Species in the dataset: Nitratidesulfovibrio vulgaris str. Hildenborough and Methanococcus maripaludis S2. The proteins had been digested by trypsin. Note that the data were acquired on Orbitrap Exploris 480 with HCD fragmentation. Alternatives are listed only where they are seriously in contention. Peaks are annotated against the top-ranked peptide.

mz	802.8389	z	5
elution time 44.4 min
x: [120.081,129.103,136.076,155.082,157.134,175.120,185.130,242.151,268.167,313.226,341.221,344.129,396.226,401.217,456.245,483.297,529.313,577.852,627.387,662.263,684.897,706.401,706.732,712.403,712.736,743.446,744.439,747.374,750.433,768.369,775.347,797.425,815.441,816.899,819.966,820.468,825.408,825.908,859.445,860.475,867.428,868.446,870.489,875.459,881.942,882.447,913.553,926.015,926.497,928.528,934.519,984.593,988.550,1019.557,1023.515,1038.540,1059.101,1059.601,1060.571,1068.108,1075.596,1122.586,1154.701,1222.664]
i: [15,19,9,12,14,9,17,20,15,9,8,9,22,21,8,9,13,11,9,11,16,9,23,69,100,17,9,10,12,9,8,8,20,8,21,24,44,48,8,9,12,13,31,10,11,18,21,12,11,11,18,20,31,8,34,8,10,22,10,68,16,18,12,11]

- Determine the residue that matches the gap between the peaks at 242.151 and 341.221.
  That is a gap of 99.070, so it matches valine (V) (residue mass 99.068).

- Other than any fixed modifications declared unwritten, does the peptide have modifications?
  Nope.

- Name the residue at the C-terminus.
  It is arginine (R).

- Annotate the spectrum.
  175.12: y1 | 401.22: y3 | 529.31: y4 | 743.45: y6 | 913.55: y8 | 984.59: y9 | 1154.70: y11 | 577.85: y11(2+) | 627.39: y12(2+) | 684.90: y13(2+) | 819.97: y16(2+) | 870.49: y17(2+) | 934.52: y18(2+) | 1068.11: y21(2+) | 712.40: y21(3+) | 185.13: b2 | 242.15: b3 | 341.22: b4 | 456.25: b5 | 988.55: b9 | 825.41: b15(2+) | 881.94: b16(2+) | 926.02: y18-17(2+) | 1059.10: y21-18(2+) | 1059.60: y21-17(2+) | 816.90: b15-17(2+) | 157.13: a2 | 313.23: a4 | 155.08: int(PG) | 268.17: int(IPG) | 344.13: int(PMD) | 396.23: int(PGLQ) | 662.26: int(PMDFNG) | 120.08: Imm-F | 136.08: Imm-Y | 712.74: y21(3+) iso1 | 820.47: y16(2+) iso1 | 825.91: b15(2+) iso1 | 882.45: b16(2+) iso1

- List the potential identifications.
  IAGVDYKLQPMDFNGIIPGLQTGNVDVGIAGITIKPER [confident, 99%]
Probably co-isolated: GVVQFFLGDQLVGAR/2 at m/z 803.45, with 815.44: y8 | 928.53: y9 | 1075.60: y10 | 1222.66: y11